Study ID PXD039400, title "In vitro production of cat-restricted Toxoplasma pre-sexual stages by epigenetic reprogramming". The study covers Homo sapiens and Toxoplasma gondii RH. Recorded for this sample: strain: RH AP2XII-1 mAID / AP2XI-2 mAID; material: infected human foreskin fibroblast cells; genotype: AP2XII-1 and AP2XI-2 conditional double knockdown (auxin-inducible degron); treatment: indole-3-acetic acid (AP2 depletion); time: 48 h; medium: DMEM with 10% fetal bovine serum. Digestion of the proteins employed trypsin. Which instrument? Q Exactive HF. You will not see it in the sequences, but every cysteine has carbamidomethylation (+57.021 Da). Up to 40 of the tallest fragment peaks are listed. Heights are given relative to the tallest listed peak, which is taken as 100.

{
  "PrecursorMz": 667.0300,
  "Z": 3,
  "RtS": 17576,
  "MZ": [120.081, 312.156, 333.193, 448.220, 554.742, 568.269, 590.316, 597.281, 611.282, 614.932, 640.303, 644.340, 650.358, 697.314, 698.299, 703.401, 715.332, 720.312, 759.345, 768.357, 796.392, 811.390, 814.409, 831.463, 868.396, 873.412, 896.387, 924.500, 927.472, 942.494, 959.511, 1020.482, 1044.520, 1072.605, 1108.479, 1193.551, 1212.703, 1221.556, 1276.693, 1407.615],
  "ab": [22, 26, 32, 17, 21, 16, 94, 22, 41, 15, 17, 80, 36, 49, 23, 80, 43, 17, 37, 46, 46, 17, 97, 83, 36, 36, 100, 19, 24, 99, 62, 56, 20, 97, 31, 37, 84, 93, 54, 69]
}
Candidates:
1. VSEGNVEVILQQISQEVK	good
Mods: none
Molecular formula: C86H147N23O31
Error: +2.4 ppm
Explained intensity: 43%
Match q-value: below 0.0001
Observed mass: 1998.068 Da
Peak annotations: 568.27 b6-H2O | 590.32 y5 | 697.31 b7-H2O | 698.30 b7-NH3 | 703.40 y6 | 715.33 b7 | 796.39 b8-H2O | 814.41 b8 | 831.46 y7 | 927.47 b9 | 942.49 y8-NH3 | 959.51 y8 | 1072.61 y9
Likely interfering peptide: YDTEHLHPDLWQIFDNPVDWK (4+, m/z 667.82): 333.19 y2 | 448.22 y3 | 644.34 y5 | 873.41 y7 | 1020.48 y8 | 1108.48 b9 | 1221.56 b10